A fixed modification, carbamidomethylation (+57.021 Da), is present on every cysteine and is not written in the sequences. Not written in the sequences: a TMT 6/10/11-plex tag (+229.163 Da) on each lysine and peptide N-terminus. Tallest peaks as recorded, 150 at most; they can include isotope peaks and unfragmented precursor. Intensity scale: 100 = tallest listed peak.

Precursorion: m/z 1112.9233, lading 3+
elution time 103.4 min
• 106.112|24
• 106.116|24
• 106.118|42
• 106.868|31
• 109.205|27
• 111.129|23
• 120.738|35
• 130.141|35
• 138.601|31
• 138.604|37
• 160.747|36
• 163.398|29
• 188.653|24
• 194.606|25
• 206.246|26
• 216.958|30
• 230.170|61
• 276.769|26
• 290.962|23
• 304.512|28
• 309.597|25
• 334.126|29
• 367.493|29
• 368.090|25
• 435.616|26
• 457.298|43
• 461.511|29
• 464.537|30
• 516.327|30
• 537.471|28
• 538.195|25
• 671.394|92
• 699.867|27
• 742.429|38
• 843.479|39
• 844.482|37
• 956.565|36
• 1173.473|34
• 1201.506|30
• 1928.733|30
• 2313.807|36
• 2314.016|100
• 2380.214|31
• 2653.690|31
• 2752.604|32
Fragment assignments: b2 +LN at 457.298, b4 +VD at 671.394, b5 +A at 742.429, b6 +T at 843.479, b7 +I at 956.565, tag ion at 230.170, reporter ion at 130.141, b6 isotope at 844.482
Proposed peptides: {"LNVDATIIELDGNPDGNEIQAVLGEITGAR": "60%"}
Neutral mass: 3335.748 Da

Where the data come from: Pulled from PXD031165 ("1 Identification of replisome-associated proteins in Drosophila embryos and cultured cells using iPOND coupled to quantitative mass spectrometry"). Sample source (organism): Drosophila melanogaster. Sample conditions: material: whole embryos; time: 3-5 h after egg laying (post-MZT); extract: iPOND streptavidin pull-down of EdU-labelled nascent chromatin; multiplexed conditions: EdU pulse and thymidine chase replicates. The proteins were cleaved with trypsin. The peptide ions were fragmented by HCD.